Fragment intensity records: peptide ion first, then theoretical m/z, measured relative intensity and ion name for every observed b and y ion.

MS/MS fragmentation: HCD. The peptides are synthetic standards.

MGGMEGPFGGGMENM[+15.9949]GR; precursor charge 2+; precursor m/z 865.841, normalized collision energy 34
(175.119, 479) (y1+)
(189.069, 252) (b2+)
(232.140, 265) (y2+)
(246.091, 999) (b3+)
(493.219, 131) (y4+)
(584.747, 249) (y11++)
(613.258, 92) (y12++)
(622.261, 115) (y5+)
(810.323, 136) (y7+)
(867.345, 284) (y8+)
(924.366, 769) (y9+)
(1071.435, 206) (y10+)
(1168.487, 384) (y11+)
(1225.509, 451) (y12+)
(1354.551, 199) (y13+)

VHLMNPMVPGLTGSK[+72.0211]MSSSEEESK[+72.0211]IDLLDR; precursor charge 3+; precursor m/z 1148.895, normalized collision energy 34
(175.119, 732) (y1+)
(237.135, 260) (b2+)
(290.146, 96) (y2+)
(350.219, 437) (b3+)
(403.230, 195) (y3+)
(481.259, 141) (b4+)
(516.314, 475) (y4+)
(595.302, 489) (b5+)
(631.341, 566) (y5+)
(744.425, 328) (y6+)
(823.395, 383) (b7+)
(922.464, 999) (b8+)
(944.541, 119) (y7+)
(1031.573, 456) (y8+)
(1128.531, 114) (y19++)
(1160.616, 254) (y9+)
(1262.110, 183) (y22++)
(1289.658, 292) (y10+)
(1290.670, 259) (b12+)
(1418.701, 120) (y11+)
(1505.733, 170) (y12+)
(1592.765, 254) (y13+)
(1679.797, 257) (y14+)
(1810.838, 229) (y15+)

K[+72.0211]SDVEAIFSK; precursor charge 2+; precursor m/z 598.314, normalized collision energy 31
(147.113, 340) (y1+)
(234.145, 667) (y2+)
(288.155, 513) (b2+)
(316.150, 18) (b5++)
(351.669, 13) (b6++)
(381.213, 999) (y3+)
(403.182, 617) (b3+)
(408.211, 1) (b7++)
(494.297, 259) (y4+)
(525.261, 19) (b9++)
(565.334, 327) (y5+)
(631.293, 72) (b5+)
(694.377, 372) (y6+)
(702.330, 180) (b6+)
(793.445, 248) (y7+)
(815.415, 60) (b7+)
(908.472, 666) (y8+)
(962.483, 16) (b8+)
(995.504, 661) (y9+)
(1049.515, 6) (b9+)

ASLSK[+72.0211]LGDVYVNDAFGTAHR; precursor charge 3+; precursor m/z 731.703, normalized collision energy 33
(159.076, 100) (b2+)
(175.119, 779) (y1+)
(192.111, 13) (y3++)
(271.146, 36) (y5++)
(272.160, 70) (b3+)
(312.178, 117) (y2+)
(344.680, 42) (y6++)
(359.193, 95) (b4+)
(380.198, 28) (y7++)
(383.215, 72) (y3+)
(437.712, 25) (y8++)
(484.263, 102) (y4+)
(494.733, 52) (y9++)
(541.284, 599) (y5+)
(544.268, 47) (y10++)
(559.309, 57) (b5+)
(625.799, 89) (y11++)
(672.393, 21) (b6+)
(675.333, 38) (y12++)
(688.353, 548) (y6+)
(729.414, 7) (b7+)
(732.847, 18) (y13++)
(759.390, 494) (y7+)
(761.358, 98) (y14++)
(817.900, 90) (y15++)
(844.441, 82) (b8+)
(874.417, 339) (y8+)
(917.958, 24) (y16++)
(943.509, 68) (b9+)
(961.474, 27) (y17++)
(988.460, 999) (y9+)
(1087.528, 497) (y10+)
(1250.591, 422) (y11+)
(1349.660, 73) (y12+)
(1464.687, 32) (y13+)
(1521.708, 115) (y14+)
(1634.792, 42) (y15+)

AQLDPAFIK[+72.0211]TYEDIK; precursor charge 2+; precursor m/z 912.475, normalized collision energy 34
(147.113, 99) (y1+)
(200.103, 999) (b2+)
(260.197, 139) (y2+)
(313.187, 102) (b3+)
(375.224, 70) (y3+)
(428.214, 70) (b4+)
(504.266, 55) (y4+)
(525.267, 14) (b5+)
(596.304, 26) (b6+)
(667.330, 121) (y5+)
(698.872, 58) (y11++)
(743.372, 37) (b7+)
(768.377, 243) (y6+)
(856.456, 23) (b8+)
(968.494, 290) (y7+)
(1081.578, 186) (y8+)
(1228.646, 158) (y9+)
(1299.683, 74) (y10+)
(1396.736, 426) (y11+)
(1511.763, 97) (y12+)
(1624.847, 42) (y13+)

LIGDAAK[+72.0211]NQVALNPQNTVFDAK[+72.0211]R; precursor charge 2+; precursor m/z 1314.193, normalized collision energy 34
(175.119, 141) (y1+)
(227.175, 42) (b2+)
(375.235, 33) (y2+)
(446.272, 348) (y3+)
(561.299, 68) (y4+)
(708.367, 172) (y5+)
(741.414, 69) (b7+)
(807.436, 74) (y6+)
(908.484, 92) (y7+)
(983.516, 67) (b9+)
(1022.527, 147) (y8+)
(1247.638, 999) (y10+)
(1361.681, 566) (y11+)
(1474.765, 231) (y12+)
(1545.802, 434) (y13+)
(1644.870, 133) (y14+)
(1772.929, 56) (y15+)
(1886.972, 66) (y16+)

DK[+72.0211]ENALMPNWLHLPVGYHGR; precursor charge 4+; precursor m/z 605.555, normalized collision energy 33
(175.119, 54) (y1+)
(185.103, 27) (y3++)
(232.140, 54) (y2+)
(295.146, 13) (y5++)
(315.640, 8) (b5++)
(316.150, 203) (b2+)
(369.199, 68) (y3+)
(393.206, 170) (y7++)
(445.193, 110) (b3+)
(445.575, 9) (y11+++)
(449.748, 44) (y8++)
(515.941, 122) (y13+++)
(518.278, 70) (y9++)
(532.263, 27) (y4+)
(543.250, 30) (b9++)
(559.236, 60) (b4+)
(559.621, 13) (y14+++)
(574.820, 27) (y10++)
(589.284, 170) (y5+)
(630.273, 414) (b5+)
(667.859, 62) (y11++)
(688.353, 63) (y6+)
(724.881, 93) (y12++)
(743.357, 116) (b6+)
(773.407, 631) (y13++)
(785.405, 999) (y7+)
(838.928, 147) (y14++)
(874.398, 15) (b7+)
(895.470, 36) (y15++)
(898.489, 274) (y8+)
(930.988, 21) (y16++)
(1035.548, 360) (y9+)
(1148.632, 105) (y10+)
(1334.712, 24) (y11+)
(1448.755, 10) (y12+)
(1545.807, 16) (y13+)

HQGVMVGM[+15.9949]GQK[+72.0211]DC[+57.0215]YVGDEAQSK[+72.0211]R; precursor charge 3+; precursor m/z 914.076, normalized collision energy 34
(175.119, 999) (y1+)
(266.125, 479) (b2+)
(422.215, 490) (b4+)
(462.267, 401) (y3+)
(590.326, 579) (y4+)
(621.292, 543) (b11++)
(652.324, 709) (b6+)
(661.363, 793) (y5+)
(856.380, 703) (b8+)
(962.454, 805) (y8+)
(1041.460, 561) (b10+)

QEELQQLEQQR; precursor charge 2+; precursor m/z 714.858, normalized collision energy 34
(175.119, 536) (y1+)
(258.108, 241) (b2+)
(303.178, 129) (y2+)
(387.151, 221) (b3+)
(431.236, 281) (y3+)
(500.235, 41) (b4+)
(560.279, 390) (y4+)
(628.294, 45) (b5+)
(673.363, 469) (y5+)
(801.421, 999) (y6+)
(929.480, 634) (y7+)
(1042.564, 332) (y8+)
(1171.607, 379) (y9+)
(1300.649, 103) (y10+)

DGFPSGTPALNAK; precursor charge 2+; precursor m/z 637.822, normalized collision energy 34
(147.113, 127) (y1+)
(173.056, 84) (b2+)
(218.150, 54) (y2+)
(307.187, 37) (y6++)
(320.124, 108) (b3+)
(332.193, 192) (y3+)
(417.177, 16) (b4+)
(445.277, 113) (y4+)
(478.264, 651) (y10++)
(516.314, 46) (y5+)
(551.798, 15) (y11++)
(580.309, 12) (y12++)
(613.367, 999) (y6+)
(714.414, 82) (y7+)
(771.436, 454) (y8+)
(858.468, 771) (y9+)
(955.521, 916) (y10+)

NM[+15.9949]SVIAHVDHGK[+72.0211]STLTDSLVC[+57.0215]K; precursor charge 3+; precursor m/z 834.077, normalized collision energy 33
(147.113, 157) (y1+)
(262.086, 999) (b2+)
(349.118, 256) (b3+)
(448.186, 140) (b4+)
(560.764, 16) (b10++)
(561.270, 62) (b5+)
(589.275, 26) (b11++)
(632.307, 32) (b6+)
(689.333, 132) (b12++)
(690.856, 13) (y12++)
(721.355, 13) (y6+)
(732.849, 51) (b13++)
(769.366, 85) (b7+)
(783.372, 38) (b14++)
(816.898, 19) (y14++)
(839.914, 53) (b15++)
(868.435, 43) (b8+)
(890.438, 20) (b16++)
(947.952, 110) (b17++)
(970.481, 32) (y17++)
(983.461, 193) (b9+)
(991.468, 78) (b18++)
(1048.010, 26) (b19++)
(1123.566, 18) (y10+)
(1177.542, 23) (b11+)
(1377.658, 21) (b12+)
(1380.704, 90) (y12+)

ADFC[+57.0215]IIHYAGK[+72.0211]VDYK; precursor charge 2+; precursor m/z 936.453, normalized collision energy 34
(147.113, 965) (y1+)
(187.071, 184) (b2+)
(310.176, 999) (y2+)
(334.140, 231) (b3+)
(425.203, 391) (y3+)
(524.271, 239) (y4+)
(724.388, 166) (y5+)
(781.409, 185) (y6+)
(852.446, 433) (y7+)
(1015.509, 554) (y8+)
(1152.568, 572) (y9+)
(1265.652, 203) (y10+)
(1348.635, 225) (b11+)